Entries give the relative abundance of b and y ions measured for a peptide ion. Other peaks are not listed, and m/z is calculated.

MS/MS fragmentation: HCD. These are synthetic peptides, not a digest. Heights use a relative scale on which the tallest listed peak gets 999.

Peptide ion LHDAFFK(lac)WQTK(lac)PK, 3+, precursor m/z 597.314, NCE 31
147.113	222	y1
219.111	9	b4²⁺
244.166	999	y2
251.150	363	b2
273.168	32	y4²⁺
366.177	278	b3
366.179	278	b6²⁺
430.237	202	y6²⁺
437.214	217	b4
444.282	277	y3
466.237	35	b7²⁺
530.295	60	y7²⁺
545.329	573	y4
559.277	15	b8²⁺
584.283	508	b5
623.306	21	b9²⁺
673.388	612	y5
731.351	633	b6
859.467	791	y6
931.467	400	b7
1059.583	25	y7
1117.547	41	b8
1206.652	3	y8
1346.653	13	b10

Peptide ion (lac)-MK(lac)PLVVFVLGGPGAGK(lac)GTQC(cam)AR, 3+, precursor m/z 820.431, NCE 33
175.119	335	y1
203.597	101	y3²⁺
246.156	61	y2
357.199	50	b5²⁺
404.185	557	b2
480.267	148	b7²⁺
501.238	92	b3
614.322	106	b4
616.296	427	y12²⁺
720.402	999	b13²⁺
812.459	173	b6
884.489	450	b16²⁺
949.452	155	y8
1077.511	171	y10
1171.680	359	b9
1231.585	444	y12
1288.606	254	y13

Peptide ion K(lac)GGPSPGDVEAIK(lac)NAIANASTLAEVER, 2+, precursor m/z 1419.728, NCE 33
175.119	999	y1
304.162	275	y2
315.166	273	b3
403.230	325	y3
499.251	313	b5
532.273	344	y4
603.310	326	y5
716.394	285	y6
904.473	216	y8
975.511	489	y9
1067.500	198	b11
1089.553	421	y10
1160.591	562	y11
1180.584	285	b12
1344.712	331	y13
1458.755	362	y14
1658.871	249	y15

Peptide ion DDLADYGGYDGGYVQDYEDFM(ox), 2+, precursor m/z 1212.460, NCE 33
166.053	999	y1
231.061	187	b2
313.122	668	y2
344.145	404	b3
530.209	151	b5
557.191	100	y4

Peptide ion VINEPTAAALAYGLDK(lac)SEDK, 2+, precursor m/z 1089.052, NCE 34
147.113	129	y1
213.160	534	b2
262.140	116	y2
327.203	790	b3
391.182	92	y3
456.245	200	b4
478.214	363	y4
678.330	553	y5
725.383	87	b7
793.357	552	y6
796.420	59	b8
861.433	49	y16²⁺
867.457	74	b9
906.441	187	y7
963.463	846	y8
1126.526	999	y9
1197.563	976	y10
1310.647	589	y11
1381.685	530	y12
1452.722	390	y13
1523.759	145	y14
1624.807	102	y15
1721.859	427	y16

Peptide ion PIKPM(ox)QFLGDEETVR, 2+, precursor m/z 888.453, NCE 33
175.119	660	y1
211.144	657	b2
339.239	261	b3
375.235	266	y3
486.273	75	b8²⁺
504.278	190	y4
633.320	611	y5
719.338	616	y12²⁺
783.385	706	y13²⁺
805.369	700	y7
918.453	495	y8
1065.521	467	y9
1193.580	361	y10
1437.668	999	y12

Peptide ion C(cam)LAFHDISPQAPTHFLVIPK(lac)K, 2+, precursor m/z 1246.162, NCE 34
147.113	32	y1
347.229	214	y2
444.282	999	y3
557.366	108	y4

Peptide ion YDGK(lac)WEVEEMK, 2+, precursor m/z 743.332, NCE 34
147.113	246	y1
278.153	296	y2
279.098	287	b2
336.119	54	b3
407.196	171	y3
536.235	413	b4
536.238	413	y4
575.776	15	y8²⁺
635.307	351	y5
670.279	26	b10²⁺
722.314	47	b5
764.349	474	y6
851.357	32	b6
950.425	999	b7
950.429	999	y7
1150.545	73	y8
1207.566	312	y9
1322.593	187	y10

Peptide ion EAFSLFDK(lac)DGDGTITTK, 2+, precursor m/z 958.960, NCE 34
147.113	426	y1
201.087	948	b2
248.160	428	y2
348.155	357	b3
349.208	999	y3
435.187	202	b4
462.292	314	y4
563.340	146	y5
620.361	758	y6
735.388	94	y7
792.410	702	y8
907.437	637	y9
1107.553	424	y10
1222.580	682	y11

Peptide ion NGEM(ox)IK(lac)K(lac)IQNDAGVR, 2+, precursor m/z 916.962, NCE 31
172.072	158	b2
175.119	386	y1
274.187	64	y2
301.114	390	b3
331.209	340	y3
402.246	422	y4
448.150	372	b4
481.237	36	b7²⁺
517.273	109	y5
536.791	7	y9²⁺
561.234	242	b5
631.316	402	y6
636.849	42	y10²⁺
693.391	7	y11²⁺
759.374	764	y7
761.350	158	b6
872.458	683	y8
961.466	93	b7
1072.575	999	y9
1272.691	562	y10
1385.775	268	y11
1532.810	62	y12

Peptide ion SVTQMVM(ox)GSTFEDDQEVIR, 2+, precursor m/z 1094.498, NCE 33
175.119	479	y1
187.108	161	b2
288.155	77	b3
288.203	999	y2
387.271	77	y3
416.214	99	b4
516.314	46	y4
547.254	172	b5
644.373	245	y5
759.400	188	y6
874.427	142	y7
1003.469	167	y8
1150.537	202	y9
1251.585	179	y10
1338.617	178	y11
1395.639	596	y12
1542.674	241	y13
1641.742	117	y14

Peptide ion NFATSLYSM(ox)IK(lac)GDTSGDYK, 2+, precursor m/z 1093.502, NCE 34
147.113	275	y1
262.119	999	b2
310.176	566	y2
333.156	621	b3
425.203	186	y3
482.225	235	y4
569.257	244	y5
670.304	292	y6
797.383	114	b7
842.353	677	y8
1042.469	454	y9
1155.553	178	y10